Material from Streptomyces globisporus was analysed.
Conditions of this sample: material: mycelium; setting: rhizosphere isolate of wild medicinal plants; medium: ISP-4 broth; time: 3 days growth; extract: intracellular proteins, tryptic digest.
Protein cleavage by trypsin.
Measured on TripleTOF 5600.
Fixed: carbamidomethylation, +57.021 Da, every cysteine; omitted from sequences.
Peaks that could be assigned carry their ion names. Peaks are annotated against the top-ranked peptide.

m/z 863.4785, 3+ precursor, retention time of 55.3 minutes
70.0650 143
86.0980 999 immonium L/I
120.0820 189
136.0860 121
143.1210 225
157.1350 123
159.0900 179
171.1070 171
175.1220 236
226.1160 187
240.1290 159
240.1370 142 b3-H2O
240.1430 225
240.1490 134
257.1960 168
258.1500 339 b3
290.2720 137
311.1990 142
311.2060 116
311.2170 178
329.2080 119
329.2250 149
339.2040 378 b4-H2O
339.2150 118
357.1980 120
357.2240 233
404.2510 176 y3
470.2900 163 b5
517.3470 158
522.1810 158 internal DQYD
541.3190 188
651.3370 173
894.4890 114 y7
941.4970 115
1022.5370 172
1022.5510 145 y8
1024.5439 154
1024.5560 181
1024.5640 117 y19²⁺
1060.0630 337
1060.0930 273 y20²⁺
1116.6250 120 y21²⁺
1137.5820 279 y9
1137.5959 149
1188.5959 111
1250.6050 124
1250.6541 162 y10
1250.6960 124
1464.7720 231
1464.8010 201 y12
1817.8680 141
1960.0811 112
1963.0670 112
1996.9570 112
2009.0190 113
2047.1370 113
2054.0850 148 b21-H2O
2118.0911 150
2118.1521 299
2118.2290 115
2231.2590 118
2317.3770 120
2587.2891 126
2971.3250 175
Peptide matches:
#1 LGSVIASGIGGVITLLDQYDVLKEK (confidence 90%)
Molecular formula: C117H198N28O37; Monoisotopic mass: 2587.4473 Da; Precursor mass error: -13.0 ppm; Intensity explained: 34%; Bonds covered: 10 of 24; Residues the ladder does not order: L1-S3, S7-I13, T14-L15, Y19-L22, K23-K25